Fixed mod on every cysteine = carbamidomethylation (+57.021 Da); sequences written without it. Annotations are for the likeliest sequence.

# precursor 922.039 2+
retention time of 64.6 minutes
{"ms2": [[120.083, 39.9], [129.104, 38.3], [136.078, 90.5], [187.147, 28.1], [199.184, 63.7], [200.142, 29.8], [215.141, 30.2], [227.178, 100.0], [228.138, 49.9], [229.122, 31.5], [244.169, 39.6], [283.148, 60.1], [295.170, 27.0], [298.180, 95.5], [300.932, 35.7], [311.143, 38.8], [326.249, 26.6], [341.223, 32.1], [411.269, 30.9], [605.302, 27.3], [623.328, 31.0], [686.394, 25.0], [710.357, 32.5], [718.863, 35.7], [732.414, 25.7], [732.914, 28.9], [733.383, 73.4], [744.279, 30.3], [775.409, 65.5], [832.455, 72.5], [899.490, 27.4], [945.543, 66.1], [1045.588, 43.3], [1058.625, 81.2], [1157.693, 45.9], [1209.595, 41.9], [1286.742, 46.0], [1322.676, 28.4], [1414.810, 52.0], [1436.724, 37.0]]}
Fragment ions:
| m/z | ion |
|---|---|
| 244.169 | y2 +PK |
| 733.383 | y7 |
| 832.455 | y8 +V |
| 945.543 | y9 +L |
| 1058.625 | y10 +L |
| 1157.693 | y11 +V |
| 1286.742 | y12 +E |
| 1414.810 | y13 +Q |
| 215.141 | b2 +LT |
| 129.104 | y1-H2O |
| 298.180 | b3-H2O |
| 411.269 | b4-H2O |
| 187.147 | a2 |
| 326.249 | VLL internal |
Match: LTTIQEVLLVTTSEAPK
Probability correct: 0.99
Modified residues: none; Formula: C82H143N19O28; Theoretical neutral mass: 1842.0350 Da; Bonds covered: 9 of 16; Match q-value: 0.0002; Order not fixed by the main ion series: L1-T2, T3-I4, T11-A15, P16-K17

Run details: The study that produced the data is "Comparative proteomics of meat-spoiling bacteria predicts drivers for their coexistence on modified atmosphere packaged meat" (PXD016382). Recorded for this sample: material: bacterial cells; medium: meat simulation medium; time: exponential growth phase. Digestion protease: trypsin. How were the spectra acquired? On Q Exactive HF-X, using HCD.